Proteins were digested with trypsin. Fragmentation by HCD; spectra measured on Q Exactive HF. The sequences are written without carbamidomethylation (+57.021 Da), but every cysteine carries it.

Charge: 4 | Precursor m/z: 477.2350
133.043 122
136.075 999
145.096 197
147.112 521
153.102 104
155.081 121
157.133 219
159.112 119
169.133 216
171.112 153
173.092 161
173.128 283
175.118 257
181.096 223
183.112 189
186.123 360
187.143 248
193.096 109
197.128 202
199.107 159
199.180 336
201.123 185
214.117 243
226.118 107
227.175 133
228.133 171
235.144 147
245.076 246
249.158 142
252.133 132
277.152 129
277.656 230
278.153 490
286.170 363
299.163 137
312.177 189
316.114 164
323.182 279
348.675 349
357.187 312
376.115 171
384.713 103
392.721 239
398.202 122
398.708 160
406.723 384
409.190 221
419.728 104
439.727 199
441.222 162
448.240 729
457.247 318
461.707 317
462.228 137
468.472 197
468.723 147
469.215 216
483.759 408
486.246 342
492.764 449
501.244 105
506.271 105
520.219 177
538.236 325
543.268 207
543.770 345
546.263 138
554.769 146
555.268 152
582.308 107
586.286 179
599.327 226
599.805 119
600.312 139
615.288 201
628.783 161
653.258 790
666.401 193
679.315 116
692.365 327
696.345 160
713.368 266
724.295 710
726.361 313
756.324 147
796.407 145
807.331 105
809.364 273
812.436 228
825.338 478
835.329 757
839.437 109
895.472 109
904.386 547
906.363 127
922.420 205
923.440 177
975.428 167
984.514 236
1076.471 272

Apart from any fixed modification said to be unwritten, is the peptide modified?
The answer is no.

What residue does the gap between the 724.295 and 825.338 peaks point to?
Gap of 101.043 observed, consistent with residue mass 101.048 for threonine (T).

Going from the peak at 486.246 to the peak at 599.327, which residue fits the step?
Gap: 113.081 | Match: leucine or isoleucine (L/I) | Residue mass: 113.084

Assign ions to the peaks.
147.112: y1+
278.153: y2+
409.190: y3+
538.236: y4+
653.258: y5+
724.295: y6+
825.338: y7+
461.707: y8++
186.123: b2+
323.182: b3+
486.246: b4+
599.327: b5+
713.368: b6+
357.187: b6++
812.436: b7+
406.723: b7++
457.247: b8++
984.514: b9+
492.764: b9++
520.219: y4-H2O+
807.331: y7-H2O+
904.386: y8-H2O+
975.428: y9-H2O+
1076.471: y10-H2O+
469.215: b4-NH3+
582.308: b5-NH3+
696.345: b6-NH3+
348.675: b6-NH3++
398.202: b7-NH3++
895.472: b8-H2O+
448.240: b8-H2O++
483.759: b9-H2O++
145.096: internal TA-CO
155.081: internal TA-H2O
171.112: internal PT-CO
173.092: internal TA
173.128: internal VT-CO
181.096: internal PT-H2O
183.112: internal VT-H2O
199.107: internal PT
201.123: internal VT
214.117: internal NV
228.133: internal LN
245.076: internal DE
249.158: internal YL-CO
277.152: internal YL
316.114: internal ADE
376.115: internal DEM
136.075: immonium Y

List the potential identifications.
KGHYLNVTAPTADEMMK
Certainty: confident
Runners-up: nothing close

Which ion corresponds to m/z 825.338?
m/z 825.338 corresponds to y7+, i.e. the last 7 residues (TADEMMK), charge 1+.

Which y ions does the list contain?
y1, y2, y3, y4, y5, y6, y7 and y8.

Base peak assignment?
The m/z 136.075 peak is immonium Y, meaning the immonium ion of tyrosine.